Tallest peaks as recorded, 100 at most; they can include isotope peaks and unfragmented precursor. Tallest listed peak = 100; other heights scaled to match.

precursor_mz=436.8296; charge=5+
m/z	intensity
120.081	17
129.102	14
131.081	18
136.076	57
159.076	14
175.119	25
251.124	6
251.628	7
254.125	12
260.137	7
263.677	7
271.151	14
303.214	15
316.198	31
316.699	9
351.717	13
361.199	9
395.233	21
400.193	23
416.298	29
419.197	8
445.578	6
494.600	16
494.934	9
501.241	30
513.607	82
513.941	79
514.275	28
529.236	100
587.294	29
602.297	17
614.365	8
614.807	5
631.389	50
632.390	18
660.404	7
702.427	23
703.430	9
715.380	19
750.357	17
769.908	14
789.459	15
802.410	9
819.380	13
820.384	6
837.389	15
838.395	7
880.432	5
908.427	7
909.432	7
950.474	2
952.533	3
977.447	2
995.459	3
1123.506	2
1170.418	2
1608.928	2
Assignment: HHVRLTYQNAEEASQIKR
Posterior probability: 0.90
Elemental formula: C93H150N32O29
Calculated monoisotopic mass: 2179.1246 Da
Mass error: -6.0 ppm
Explained intensity: 28%
Bonds covered: 5 of 17
Organism: Homo sapiens
Neutral mass: 2179.112 Da
Stretches of unproven order: H1-E12, S14-Q15
Peaks accounted for:
136.076 → immonium Y
175.119 → y1
303.214 → y2
316.198 → y5(2+)
316.699 → y5(2+)+i
351.717 → y6(2+)
416.298 → y3
614.365 → y5-NH3
631.389 → y5
632.390 → y5+i
702.427 → y6
703.430 → y6+i

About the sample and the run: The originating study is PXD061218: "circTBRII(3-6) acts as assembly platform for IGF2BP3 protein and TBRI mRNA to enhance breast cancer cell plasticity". Material from Homo sapiens was analysed. Sample conditions: strain: MDA-MB-231; material: cell lysate; extract: RNA pull-down with biotinylated antisense probe, on-bead tryptic digest. The digestion used trypsin. Acquisition: HCD on Orbitrap Exploris 480.